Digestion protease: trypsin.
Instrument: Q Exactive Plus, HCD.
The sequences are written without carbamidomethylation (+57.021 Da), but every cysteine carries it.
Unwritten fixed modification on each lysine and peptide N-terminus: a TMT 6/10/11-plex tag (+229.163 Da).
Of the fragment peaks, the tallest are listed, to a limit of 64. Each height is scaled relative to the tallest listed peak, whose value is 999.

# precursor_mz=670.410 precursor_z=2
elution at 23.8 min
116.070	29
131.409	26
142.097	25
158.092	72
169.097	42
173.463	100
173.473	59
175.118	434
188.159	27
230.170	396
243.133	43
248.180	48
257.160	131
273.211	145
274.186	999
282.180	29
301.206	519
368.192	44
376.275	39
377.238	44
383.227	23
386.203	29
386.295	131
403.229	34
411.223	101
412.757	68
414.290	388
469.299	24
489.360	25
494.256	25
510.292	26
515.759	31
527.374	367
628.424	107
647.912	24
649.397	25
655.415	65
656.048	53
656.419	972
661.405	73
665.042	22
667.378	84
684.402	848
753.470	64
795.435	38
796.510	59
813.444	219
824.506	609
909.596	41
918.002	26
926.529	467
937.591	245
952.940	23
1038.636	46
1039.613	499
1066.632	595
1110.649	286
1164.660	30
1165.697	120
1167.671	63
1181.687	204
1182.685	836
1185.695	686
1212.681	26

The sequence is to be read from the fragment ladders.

Precursor record: m/z 670.410 | charge 2+ | neutral mass 1338.805 Da.

Take water plus a proton (19.018) as the start and read the y series from the C-terminus:
y1 175.118: +156.100 = R
y2 274.186: +99.068 = V
y3 403.229: +129.043 = E
y 684.402: +281.173 = a gap that this step does not resolve
y 813.444: +129.042 = E
y 926.529: +113.085 = L/I
y 1039.613: +113.084 = L/I
Spacing between the final y ion and MH+: 300.20 = A with the terminal +229.16

Stepping through the b ions from the N-terminus, beginning from a proton (1.007):
b1 301.206: +300.199 = A with the terminal +229.16
b2 414.290: +113.084 = L/I
b3 527.374: +113.084 = L/I
b4 656.419: +129.045 = E
b5 753.470: +97.051 = P
b6 824.506: +71.036 = A
b7 937.591: +113.085 = L/I
b8 1066.632: +129.041 = E
b9 1165.697: +99.065 = V
Whole peptide (MH+, less water) minus the last b ion: 156.11 = R

The peptide comes out as AILEPAIEVR, calculated mass 1338.807 Da. The mass differences alone cannot distinguish L from I.

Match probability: 99%
Fragment assignments: 274.186 is y2; 656.419 is b4; 684.402 is y6; 824.506 is b6; 1066.632 is b8; 301.206 is b1; 1039.613 is y9; 926.529 is y8; 175.118 is y1; 230.170 is tag ion; 414.290 is b2; 527.374 is b3; 937.591 is b7; 813.444 is y7; 273.211 is a1; 257.160 is y2-NH3; 386.295 is a2; 1165.697 is b9; 628.424 is a4; 411.223 is internal LEPA; 667.378 is y6-NH3; 661.405 is precursor-H2O²⁺; 158.092 is y1-NH3; 753.470 is b5; 796.510 is a6; 1038.636 is a8; 243.133 is internal LE; 169.097 is internal PA; 909.596 is a7; 795.435 is y7-H2O; 403.229 is y3; 386.203 is y3-NH3; 282.180 is internal PAI; 510.292 is internal PAIEV